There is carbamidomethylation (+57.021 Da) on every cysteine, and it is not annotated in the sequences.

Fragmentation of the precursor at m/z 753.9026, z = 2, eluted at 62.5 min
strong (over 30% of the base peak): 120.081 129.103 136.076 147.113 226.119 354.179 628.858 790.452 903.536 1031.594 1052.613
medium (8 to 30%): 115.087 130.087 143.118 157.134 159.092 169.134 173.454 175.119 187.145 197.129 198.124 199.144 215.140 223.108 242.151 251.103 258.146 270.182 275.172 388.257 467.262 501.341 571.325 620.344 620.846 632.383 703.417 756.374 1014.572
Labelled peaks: 147.113 y(1) +K; 275.172 y(2) +Q; 388.257 y(3) +L; 501.341 y(4) +I; 632.383 y(5) +M; 703.417 y(6) +A; 790.452 y(7) +S; 903.536 y(8) +L; 1031.594 y(9) +Q; 628.858 y(11) 2+ +PQ; 251.103 b(2) +YS; 129.103 y(1)-H2O; 130.087 y(1)-NH3; 258.146 y(2)-NH3; 1014.572 y(9)-NH3; 571.325 y(10)-H2O 2+; 620.344 y(11)-NH3 2+; 223.108 a(2); 198.124 int(PQ-CO); 226.119 int(PQ); 242.151 int(QL); 354.179 int(PQQ); 467.262 int(PQQL); 136.076 Y immonium; 620.846 y(11)-NH3 2+ M+1
Ranked matches: {"YSPQQLSAMILQK": 0.99}
Elemental formula: C67H111N17O20S | Theoretical neutral mass: 1505.7912 Da | Matched intensity: 74% | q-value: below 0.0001 | Neutral mass: 1505.791 Da | Order taken from the database: Y1-S2, P3-Q4

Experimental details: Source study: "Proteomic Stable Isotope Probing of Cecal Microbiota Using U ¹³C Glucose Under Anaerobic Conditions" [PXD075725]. Sample details: organism: mouse cecal microbiota; treatment: 100% U-13C glucose labelling; medium: deoxygenated M9 medium with 0.3 g/L sodium thioglycolate; setting: anaerobic incubation. The digestion used trypsin. Instrument: Orbitrap Fusion Lumos; fragmentation: HCD.